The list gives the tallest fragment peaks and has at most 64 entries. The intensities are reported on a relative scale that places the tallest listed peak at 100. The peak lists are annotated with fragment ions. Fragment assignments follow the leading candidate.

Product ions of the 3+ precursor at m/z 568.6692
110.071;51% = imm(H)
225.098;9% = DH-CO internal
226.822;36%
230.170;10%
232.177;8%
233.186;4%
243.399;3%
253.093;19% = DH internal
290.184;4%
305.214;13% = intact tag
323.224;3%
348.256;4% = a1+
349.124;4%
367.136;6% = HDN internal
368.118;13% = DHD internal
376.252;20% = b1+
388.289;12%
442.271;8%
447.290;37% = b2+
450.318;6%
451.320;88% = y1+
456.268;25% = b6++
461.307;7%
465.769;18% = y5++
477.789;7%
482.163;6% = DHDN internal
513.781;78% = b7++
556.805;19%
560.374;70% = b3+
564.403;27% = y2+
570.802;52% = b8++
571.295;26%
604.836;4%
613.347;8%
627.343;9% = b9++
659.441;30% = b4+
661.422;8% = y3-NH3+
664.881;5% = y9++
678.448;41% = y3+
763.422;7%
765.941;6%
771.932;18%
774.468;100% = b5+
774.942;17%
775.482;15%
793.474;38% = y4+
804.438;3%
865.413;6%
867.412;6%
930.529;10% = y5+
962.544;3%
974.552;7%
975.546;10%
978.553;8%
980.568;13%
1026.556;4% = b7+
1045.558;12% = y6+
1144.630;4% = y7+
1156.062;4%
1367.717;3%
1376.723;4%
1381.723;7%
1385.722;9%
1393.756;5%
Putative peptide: [TMTpro]-AALVDHDNIK[TMTpro]
Chance of being right: 99%
Mods: a TMTpro tag on the N-terminus and a TMTpro tag on K10
Calculated monoisotopic mass: 1702.9863 Da
Precursor mass error: -0.3 ppm
Matched intensity: 71%
Cleavages seen: 9 of 9
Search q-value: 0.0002
Order not fixed by the main ion series: none

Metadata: Cleavage enzyme: trypsin. Measured on Orbitrap Fusion Lumos.